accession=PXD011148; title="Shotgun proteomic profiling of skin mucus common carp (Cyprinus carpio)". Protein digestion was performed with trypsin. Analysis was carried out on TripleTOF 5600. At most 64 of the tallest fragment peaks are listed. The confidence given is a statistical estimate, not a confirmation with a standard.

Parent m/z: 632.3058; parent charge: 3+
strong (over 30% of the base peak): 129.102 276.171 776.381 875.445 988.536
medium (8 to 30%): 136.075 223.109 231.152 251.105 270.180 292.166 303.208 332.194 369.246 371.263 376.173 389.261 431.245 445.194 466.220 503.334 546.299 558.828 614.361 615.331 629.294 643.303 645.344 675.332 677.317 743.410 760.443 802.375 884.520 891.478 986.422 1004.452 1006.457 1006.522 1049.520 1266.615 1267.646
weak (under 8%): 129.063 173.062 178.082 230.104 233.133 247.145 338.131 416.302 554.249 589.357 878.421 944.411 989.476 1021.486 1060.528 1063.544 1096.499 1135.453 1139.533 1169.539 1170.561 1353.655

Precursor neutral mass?
It is 1893.896 Da, since (m/z − 1.00728) × 3 gives that value.

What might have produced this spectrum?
{"YKSYSPYDMQESIRK": 0.99}

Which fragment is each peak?
y1-H2O 129.102
imm Y 136.075
b2 292.166
y3 416.302
y4 503.334
y5-H2O 614.361
b5 629.294
y11²⁺ 677.317
y6-NH3 743.410
y6 760.443
y13²⁺ 802.375
y7 891.478
b8-H2O 986.422
y8-NH3 989.476
b8 1004.452
y10 1266.615
y11 1353.655

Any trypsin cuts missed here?
The enzyme failed to cut after K2 and R14, giving a count of 2.

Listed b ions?
b2, b5 and b8.

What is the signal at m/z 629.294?
m/z 629.294 = b5; the first 5 residues (YKSYS), charge 1+.

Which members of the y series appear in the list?
y3, y4, y6, y7, y10, y11 and y13.